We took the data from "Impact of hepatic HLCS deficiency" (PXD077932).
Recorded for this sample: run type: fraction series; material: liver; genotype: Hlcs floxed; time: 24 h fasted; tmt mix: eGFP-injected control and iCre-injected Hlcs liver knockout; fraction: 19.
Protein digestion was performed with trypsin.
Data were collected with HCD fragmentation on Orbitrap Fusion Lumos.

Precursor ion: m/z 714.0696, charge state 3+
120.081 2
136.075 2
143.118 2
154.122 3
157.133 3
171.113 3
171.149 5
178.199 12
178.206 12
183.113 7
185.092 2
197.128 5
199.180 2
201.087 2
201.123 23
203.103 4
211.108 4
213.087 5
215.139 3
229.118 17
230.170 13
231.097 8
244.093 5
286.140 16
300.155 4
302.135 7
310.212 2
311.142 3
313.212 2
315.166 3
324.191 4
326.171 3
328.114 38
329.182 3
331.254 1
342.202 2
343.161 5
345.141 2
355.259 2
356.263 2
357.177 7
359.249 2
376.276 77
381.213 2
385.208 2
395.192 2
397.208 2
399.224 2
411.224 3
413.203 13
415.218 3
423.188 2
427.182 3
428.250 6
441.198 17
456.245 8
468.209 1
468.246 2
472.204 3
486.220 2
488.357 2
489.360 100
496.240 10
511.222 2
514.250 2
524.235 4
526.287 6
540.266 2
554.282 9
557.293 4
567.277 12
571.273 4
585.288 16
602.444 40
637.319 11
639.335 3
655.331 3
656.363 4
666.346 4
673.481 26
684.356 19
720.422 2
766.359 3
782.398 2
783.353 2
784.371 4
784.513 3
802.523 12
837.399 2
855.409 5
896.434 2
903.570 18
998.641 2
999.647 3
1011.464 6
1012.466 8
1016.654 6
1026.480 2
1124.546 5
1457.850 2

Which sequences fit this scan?
EVLGDAVPDDILTEAILK(tmt)
Certainty: 99%

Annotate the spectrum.
376.28 [y1], 489.36 [y2], 602.44 [y3], 673.48 [y4], 802.52 [y5], 903.57 [y6], 1016.65 [y7], 229.12 [b2], 342.20 [b3], 399.22 [b4], 514.25 [b5], 585.29 [b6], 684.36 [b7], 896.43 [b9], 1011.46 [b10], 1124.55 [b11], 359.25 [y1-NH3], 784.51 [y5-H2O], 998.64 [y7-H2O], 211.11 [b2-H2O], 324.19 [b3-H2O], 381.21 [b4-H2O], 496.24 [b5-H2O], 567.28 [b6-H2O], 666.35 [b7-H2O], 201.12 [a2], 557.29 [a6], 656.36 [a7], 143.12 [int. LG-CO], 171.11 [int. LG], 185.09 [int. PD-CO], 197.13 [int. VP], 201.09 [int. EA], 203.10 [int. TE-CO], 213.09 [int. PD], 215.14 [int. LT], 231.10 [int. TE], 244.09 [int. GDA], 286.14 [int. LGD], 302.14 [int. TEA], 328.11 [int. PDD], 343.16 [int. GDAV], 357.18 [int. LGDA], 385.21 [int. VLGD], 415.22 [int. LTEA], 427.18 [int. VPDD], 441.20 [int. PDDI], 554.28 [int. PDDIL], 655.33 [int. PDDILT], 230.17 [intact tag], 1012.47 [b10 13C]

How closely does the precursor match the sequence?
m/z (calc) = 714.0699; error = -0.4 ppm.